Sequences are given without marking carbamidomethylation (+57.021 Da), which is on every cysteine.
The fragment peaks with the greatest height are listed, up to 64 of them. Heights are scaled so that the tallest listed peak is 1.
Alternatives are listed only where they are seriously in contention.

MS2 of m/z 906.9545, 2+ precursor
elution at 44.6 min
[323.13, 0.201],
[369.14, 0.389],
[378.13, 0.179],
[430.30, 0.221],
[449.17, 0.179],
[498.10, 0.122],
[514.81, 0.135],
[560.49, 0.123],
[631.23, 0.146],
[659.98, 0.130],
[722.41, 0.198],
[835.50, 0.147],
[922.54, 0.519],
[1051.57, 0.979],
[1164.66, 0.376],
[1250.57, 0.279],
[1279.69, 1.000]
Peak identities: 430.30: y4; 722.41: y6; 835.50: y7; 922.54: y8; 1051.57: y9; 1164.66: y10; 1279.69: y11; 369.14: b4-H2O; 631.23: b6-H2O; 449.17: internal-ADFD
Candidates, best first:
  EAADFDIESIYELGLK | 0.90
Modifications: none | Chemical formula: C82H125N17O29 | Precursor error: +6.4 ppm | Matched intensity: 78% | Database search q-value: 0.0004 | Precursor neutral mass: 1811.894 Da | Residues the ladder does not order: E1-F5, Y11-E12, L13-K16

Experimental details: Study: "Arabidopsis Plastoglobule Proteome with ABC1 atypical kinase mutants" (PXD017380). The sample material stems from Arabidopsis thaliana. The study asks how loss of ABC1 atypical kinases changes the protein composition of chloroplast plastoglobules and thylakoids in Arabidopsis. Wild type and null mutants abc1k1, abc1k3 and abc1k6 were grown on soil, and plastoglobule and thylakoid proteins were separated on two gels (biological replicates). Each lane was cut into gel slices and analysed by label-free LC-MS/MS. Thylakoids pelleted from leaf homogenate; plastoglobules released by sonication and floated on sucrose, lyophilized; SDS-PAGE, lanes cut into 7 or 9 slices, in-gel trypsin digestion; label-free nano-LC-MS/MS on Q Exactive. Sample conditions: strain: Col-0; time: 2.5 weeks growth; medium: soil, 16 hour photoperiod. Cleaved with trypsin. Instrument | Q Exactive.